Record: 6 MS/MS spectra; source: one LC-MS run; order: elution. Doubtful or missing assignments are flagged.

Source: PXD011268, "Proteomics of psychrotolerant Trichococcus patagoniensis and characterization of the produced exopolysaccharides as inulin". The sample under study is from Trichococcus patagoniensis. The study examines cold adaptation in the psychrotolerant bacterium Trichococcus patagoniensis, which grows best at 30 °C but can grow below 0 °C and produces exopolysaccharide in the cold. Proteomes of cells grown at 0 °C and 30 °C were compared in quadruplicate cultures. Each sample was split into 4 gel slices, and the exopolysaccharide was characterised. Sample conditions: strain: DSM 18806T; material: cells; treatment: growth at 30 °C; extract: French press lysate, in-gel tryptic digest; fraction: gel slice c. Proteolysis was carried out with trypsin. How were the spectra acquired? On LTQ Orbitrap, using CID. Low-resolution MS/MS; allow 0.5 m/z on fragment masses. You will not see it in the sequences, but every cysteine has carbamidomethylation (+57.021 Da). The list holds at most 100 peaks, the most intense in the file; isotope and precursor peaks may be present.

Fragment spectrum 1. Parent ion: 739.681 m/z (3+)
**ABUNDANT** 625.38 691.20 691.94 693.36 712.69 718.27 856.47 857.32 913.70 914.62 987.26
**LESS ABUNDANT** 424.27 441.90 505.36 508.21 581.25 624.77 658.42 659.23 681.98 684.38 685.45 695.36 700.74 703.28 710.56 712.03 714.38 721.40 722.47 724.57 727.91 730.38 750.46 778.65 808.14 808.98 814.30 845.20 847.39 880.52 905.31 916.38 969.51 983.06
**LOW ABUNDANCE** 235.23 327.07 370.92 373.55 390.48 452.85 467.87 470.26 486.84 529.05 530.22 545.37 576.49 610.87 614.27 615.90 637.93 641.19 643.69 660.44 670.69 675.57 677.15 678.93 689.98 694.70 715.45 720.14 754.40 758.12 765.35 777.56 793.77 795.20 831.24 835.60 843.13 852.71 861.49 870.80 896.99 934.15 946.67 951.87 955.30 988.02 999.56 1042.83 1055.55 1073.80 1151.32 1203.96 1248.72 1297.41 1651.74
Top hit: GSVM(ox)N(deam)PNDHPHGGGEGKSPIGR, tentative, 50%; or GSVM(ox)NPN(deam)DHPHGGGEGKSPIGR, tentative, 40%
The doubt is over which residue is modified.
From protein: Large ribosomal subunit protein uL2 (rplB, A0A2T5IPC1); Precursor neutral mass: 2216.021 Da
Ion assignments (top candidate):
ion	m/z
y17(2+)	856.47
y18(2+)	913.70
y20(3+)	691.94
y14(2+)	693.36
y19(2+)	987.26
y13(2+)	624.77
y11(2+)	508.21
b8-H2O	814.30
y17-H2O(2+)	847.39
y7	714.38
b17(2+)	845.20
y14-H2O(2+)	684.38
b21(3+)	681.98
b9	969.51
y4-H2O	424.27
y16(2+)	808.14
y13	1248.72
y12(2+)	576.49
b14-H2O(2+)	678.93
y7 isotope	715.45
y13-H2O(2+)	615.90

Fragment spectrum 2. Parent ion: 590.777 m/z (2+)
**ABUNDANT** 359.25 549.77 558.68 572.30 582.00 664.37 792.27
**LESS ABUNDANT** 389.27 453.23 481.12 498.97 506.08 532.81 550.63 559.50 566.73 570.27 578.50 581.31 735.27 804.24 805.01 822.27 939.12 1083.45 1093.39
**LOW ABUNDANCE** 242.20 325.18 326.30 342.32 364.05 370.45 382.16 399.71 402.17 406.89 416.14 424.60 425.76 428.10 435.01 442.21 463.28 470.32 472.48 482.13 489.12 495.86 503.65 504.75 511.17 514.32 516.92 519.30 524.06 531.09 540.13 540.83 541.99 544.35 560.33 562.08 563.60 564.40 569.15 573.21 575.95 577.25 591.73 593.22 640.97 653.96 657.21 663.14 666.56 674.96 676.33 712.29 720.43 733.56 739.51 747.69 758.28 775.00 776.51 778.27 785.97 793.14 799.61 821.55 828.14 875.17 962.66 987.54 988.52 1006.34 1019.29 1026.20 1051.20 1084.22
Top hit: PGSM(ox)GAASFPSR, confident, 99%
Calculated monoisotopic mass: 1179.5343 Da; Matched intensity: 38%; From protein: Large ribosomal subunit protein uL3 (rplC, A0A2T5IPA3); Precursor neutral mass: 1179.539 Da
Ion assignments:
ion	m/z
p-H2O(2+)	582.00
y6	664.37
y3	359.25
y8	792.27
y9	939.12
y11	1083.45
b4	389.27
b7-H2O	570.27
y4	506.08
b9-H2O	804.24
y7	735.27
b9	822.27
y10	1026.20
b8	674.96
y5	593.22
b8-H2O	657.21
b11	1006.34
y8 isotope	793.14
b5-H2O	428.10

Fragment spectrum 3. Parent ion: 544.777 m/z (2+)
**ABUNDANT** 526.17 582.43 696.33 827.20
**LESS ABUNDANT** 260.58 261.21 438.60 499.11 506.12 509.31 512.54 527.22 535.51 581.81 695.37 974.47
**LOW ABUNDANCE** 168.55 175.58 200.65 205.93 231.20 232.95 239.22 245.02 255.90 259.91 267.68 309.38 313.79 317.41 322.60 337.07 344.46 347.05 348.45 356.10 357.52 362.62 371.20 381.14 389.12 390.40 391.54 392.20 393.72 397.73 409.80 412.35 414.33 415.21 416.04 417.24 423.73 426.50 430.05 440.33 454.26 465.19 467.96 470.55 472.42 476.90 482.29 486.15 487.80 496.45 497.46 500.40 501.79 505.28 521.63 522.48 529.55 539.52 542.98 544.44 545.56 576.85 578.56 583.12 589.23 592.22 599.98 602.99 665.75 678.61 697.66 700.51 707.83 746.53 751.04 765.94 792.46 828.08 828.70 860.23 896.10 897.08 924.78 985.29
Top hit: LFMNPYFR picked at isotope +1, confident, 99%
Calculated monoisotopic mass: 1086.5321 Da; Matched intensity: 35%; From protein: Glycerol-3-phosphate dehydrogenase [NAD(P)+] (gpsA, A0A2T5IME9); Precursor neutral mass: 1087.539 Da (M+1 peak)
Ion assignments:
ion	m/z
y6	827.20
y4	582.43
y5	696.33
p-H2O(2+)	535.51
b4	506.12
y7	974.47
b2	261.21
y6 isotope	828.08
b3	392.20

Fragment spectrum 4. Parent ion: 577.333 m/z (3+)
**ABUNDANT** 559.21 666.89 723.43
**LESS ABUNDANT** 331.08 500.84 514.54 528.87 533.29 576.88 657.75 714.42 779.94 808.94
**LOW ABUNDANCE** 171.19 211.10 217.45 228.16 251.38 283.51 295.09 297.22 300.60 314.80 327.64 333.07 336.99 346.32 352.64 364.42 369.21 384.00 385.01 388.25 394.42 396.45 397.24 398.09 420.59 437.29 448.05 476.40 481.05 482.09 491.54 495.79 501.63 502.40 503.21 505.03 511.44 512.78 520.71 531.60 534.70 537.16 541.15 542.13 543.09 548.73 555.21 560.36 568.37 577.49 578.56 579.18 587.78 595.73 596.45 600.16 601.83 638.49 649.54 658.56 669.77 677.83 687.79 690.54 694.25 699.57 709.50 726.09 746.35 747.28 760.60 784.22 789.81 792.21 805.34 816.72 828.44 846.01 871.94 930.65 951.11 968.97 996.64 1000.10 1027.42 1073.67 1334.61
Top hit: LGIIGTSSIAHAFATAAK picked at isotope +1, confident, 99%
Calculated monoisotopic mass: 1727.9570 Da; Matched intensity: 38%; From protein: Putative dehydrogenase (C8U37_11045, A0A2T5IJY0); Precursor neutral mass: 1728.977 Da (M+1 peak)
Ion assignments:
ion	m/z
y14(2+)	666.89
y15(2+)	723.43
y15-H2O(2+)	714.42
y16(2+)	779.94
y17(2+)	808.94
y16-H2O(3+)	514.54
y14-H2O(2+)	657.75
y10(2+)	500.84
y12(2+)	587.78
b6	555.21
y13(2+)	638.49

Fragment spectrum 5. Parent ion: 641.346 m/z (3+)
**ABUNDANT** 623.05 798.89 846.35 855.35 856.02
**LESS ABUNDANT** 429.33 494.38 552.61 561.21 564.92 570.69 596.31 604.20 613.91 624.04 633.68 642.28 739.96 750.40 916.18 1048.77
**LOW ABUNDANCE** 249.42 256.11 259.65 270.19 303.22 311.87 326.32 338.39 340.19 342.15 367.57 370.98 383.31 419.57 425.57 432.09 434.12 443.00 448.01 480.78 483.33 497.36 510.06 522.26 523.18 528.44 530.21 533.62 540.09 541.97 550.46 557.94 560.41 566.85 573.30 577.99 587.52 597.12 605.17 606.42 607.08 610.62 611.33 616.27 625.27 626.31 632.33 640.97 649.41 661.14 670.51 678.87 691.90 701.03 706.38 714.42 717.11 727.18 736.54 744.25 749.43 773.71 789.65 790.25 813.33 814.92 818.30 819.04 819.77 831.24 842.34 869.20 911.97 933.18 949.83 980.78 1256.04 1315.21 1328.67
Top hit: VLIVDDFLKGGGTIN(deam)GM(ox)R, fairly confident, 95%
Calculated monoisotopic mass: 1920.9979 Da; Matched intensity: 29%; From protein: Purine operon repressor PurR (C8U37_10353, A0A2T5IPD0); Precursor neutral mass: 1921.016 Da
Ion assignments:
ion	m/z
y16(2+)	855.35
y15(2+)	798.89
y16-H2O(2+)	846.35
y4	494.38
y11(2+)	561.21
b10-H2O(2+)	541.97
y14(2+)	749.43
y17(2+)	911.97
b3	326.32
y13(2+)	691.90

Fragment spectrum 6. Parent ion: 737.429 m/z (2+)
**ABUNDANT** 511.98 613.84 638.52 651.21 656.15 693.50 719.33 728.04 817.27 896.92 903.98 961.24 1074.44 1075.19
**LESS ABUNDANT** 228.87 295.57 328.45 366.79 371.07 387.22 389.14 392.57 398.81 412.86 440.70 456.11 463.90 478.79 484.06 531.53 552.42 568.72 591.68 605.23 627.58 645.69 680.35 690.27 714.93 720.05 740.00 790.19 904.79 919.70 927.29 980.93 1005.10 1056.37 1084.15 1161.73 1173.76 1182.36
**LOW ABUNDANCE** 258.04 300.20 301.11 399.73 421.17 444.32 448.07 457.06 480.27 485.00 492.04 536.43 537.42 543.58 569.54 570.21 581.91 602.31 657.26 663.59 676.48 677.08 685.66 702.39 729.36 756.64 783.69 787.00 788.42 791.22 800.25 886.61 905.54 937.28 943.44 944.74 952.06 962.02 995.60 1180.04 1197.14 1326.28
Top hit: VEAVIGSPALFLEK picked at isotope +1, confident, 99%
Calculated monoisotopic mass: 1471.8286 Da; Matched intensity: 32%; From protein: Triosephosphate isomerase (tpiA, A0A2T5IN60); Precursor neutral mass: 1472.843 Da (M+1 peak)
Ion assignments:
ion	m/z
y9	961.24
b7	656.15
y10	1074.44
b5	511.98
y7	817.27
p-H2O(2+)	728.04
a5	484.06
b4	398.81
y6	720.05
a4 or y3-H2O	371.07
b2	228.87
y10-H2O or a11	1056.37
y3	389.14
b10	937.28
b7 isotope	657.26
y7-NH3	800.25
y9-H2O	943.44
y2-H2O	258.04
b4 isotope	399.73